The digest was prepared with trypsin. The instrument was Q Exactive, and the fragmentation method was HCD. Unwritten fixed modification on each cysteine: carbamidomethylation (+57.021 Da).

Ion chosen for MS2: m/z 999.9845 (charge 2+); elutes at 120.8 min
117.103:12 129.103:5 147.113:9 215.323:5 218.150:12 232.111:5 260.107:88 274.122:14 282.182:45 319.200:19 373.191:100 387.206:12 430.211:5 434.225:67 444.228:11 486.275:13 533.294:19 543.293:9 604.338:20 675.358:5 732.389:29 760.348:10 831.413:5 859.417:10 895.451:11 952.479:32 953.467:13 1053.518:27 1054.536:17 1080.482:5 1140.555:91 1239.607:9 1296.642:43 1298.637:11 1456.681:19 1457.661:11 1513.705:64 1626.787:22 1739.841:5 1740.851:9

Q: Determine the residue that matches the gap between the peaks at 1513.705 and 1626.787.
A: The gap is 113.082, which matches leucine or isoleucine (L/I), residue mass 113.084.

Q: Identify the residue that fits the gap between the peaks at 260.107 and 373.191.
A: Taking the difference yields 113.084, in agreement with leucine or isoleucine (L/I), residue mass 113.084.

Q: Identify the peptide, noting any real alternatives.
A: VCLLGCGVSTGYGAAVN[Deamidated]TAK (prob. 99%)

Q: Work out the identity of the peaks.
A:
129.103	y1-18
147.113	y1
218.150	y2
232.111	a2
260.107	b2
274.122	int(CL)
319.200	y3
373.191	b3
387.206	int(CLL)
434.225	y4
444.228	int(CLLG)
486.275	b4
533.294	y5
543.293	b5
604.338	y6
675.358	y7
732.389	y8
760.348	b7
859.417	b8
895.451	y9
952.479	y10
1053.518	y11
1140.555	y12
1239.607	y13
1296.642	y14
1456.681	y15
1513.705	y16
1626.787	y17
1739.841	y18
1740.851	y18 M+1

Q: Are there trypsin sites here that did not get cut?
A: There are none.